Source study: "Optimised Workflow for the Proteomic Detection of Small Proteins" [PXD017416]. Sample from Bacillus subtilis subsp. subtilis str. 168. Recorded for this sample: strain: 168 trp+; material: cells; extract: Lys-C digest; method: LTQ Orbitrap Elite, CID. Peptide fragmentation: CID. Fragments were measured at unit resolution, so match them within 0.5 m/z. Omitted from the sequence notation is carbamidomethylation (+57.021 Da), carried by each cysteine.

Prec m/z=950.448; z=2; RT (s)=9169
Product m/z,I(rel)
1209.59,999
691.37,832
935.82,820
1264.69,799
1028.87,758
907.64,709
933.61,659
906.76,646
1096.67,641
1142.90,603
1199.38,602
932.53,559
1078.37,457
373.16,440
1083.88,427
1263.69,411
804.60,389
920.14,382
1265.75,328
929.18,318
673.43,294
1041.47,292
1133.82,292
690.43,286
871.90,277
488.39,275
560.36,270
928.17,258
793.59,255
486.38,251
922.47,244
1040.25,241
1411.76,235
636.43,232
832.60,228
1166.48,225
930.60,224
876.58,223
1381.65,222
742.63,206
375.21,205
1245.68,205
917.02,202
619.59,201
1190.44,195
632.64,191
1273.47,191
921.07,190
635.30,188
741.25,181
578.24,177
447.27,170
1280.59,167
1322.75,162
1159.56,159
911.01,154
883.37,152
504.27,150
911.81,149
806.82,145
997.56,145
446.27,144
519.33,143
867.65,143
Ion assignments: 519.33 [y5]; 691.37 [y7]; 804.60 [y8]; 1159.56 [y11]; 1322.75 [y12]; 578.24 [b4]; 741.25 [b5]; 997.56 [b7]; 1096.67 [b8]; 1209.59 [b9]; 1280.59 [b10]; 1381.65 [b11]; 673.43 [y7-H2O]; 375.21 [b3-NH3]; 560.36 [b4-H2O]
Peptide call: (+43.01)-SFNWYQQVIATNGESL
Conf.: long shot
Alternatives: (+43.01)-SFNWYQQVIATNGESI (long shot)
I/L variants: identical fragment masses.
Precursor neutral mass: 1898.881 Da